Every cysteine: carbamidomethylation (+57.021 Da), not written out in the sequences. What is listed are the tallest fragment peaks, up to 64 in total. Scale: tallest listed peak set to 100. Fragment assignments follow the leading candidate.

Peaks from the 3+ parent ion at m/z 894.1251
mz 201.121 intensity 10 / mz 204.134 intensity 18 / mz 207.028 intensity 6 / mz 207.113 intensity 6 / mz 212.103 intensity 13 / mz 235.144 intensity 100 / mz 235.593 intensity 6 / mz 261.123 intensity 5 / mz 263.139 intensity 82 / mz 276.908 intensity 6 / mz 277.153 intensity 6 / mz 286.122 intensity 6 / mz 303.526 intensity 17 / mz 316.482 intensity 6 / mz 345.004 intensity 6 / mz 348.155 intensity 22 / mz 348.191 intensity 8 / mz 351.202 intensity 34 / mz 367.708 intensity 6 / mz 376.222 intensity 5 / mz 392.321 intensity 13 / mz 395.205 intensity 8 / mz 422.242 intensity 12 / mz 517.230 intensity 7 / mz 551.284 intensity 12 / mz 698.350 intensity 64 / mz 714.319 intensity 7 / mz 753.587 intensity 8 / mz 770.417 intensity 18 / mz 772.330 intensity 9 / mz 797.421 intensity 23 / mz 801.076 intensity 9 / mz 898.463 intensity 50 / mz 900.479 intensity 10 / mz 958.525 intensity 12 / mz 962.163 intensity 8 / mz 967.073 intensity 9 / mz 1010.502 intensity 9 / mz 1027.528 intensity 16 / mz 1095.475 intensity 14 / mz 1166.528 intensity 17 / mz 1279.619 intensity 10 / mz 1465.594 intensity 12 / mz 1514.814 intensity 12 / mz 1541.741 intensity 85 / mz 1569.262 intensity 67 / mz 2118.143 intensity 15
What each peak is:
mz,ion
201.12,internal TV
204.13,y2
235.14,a2
263.14,b2
277.15,internal YI
348.16,internal FEA
348.19,internal YIA
351.20,y3
376.22,b3
395.21,internal ASVH
422.24,y4
551.28,y5
698.35,y6
770.42,b7
797.42,y7
898.46,y8
1541.74,b14
Best match: VYIASVHPELTESDIQTVFEAFGK (strong, 90%)
PTMs: none
Molecular formula: C123H186N28O39
Calculated monoisotopic mass: 2679.3432 Da
Precursor error: +3.8 ppm
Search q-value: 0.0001
Source protein: Fuse-binding protein-interacting repressor siahbp1, putative (G4LVJ1)
Residues: 192-215
Protein's organism: Schistosoma mansoni

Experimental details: Taxon: Schistosoma mansoni. Sample details: material: esophageal fragment; time: adult, 45 days after mouse infection. enzyme=trypsin.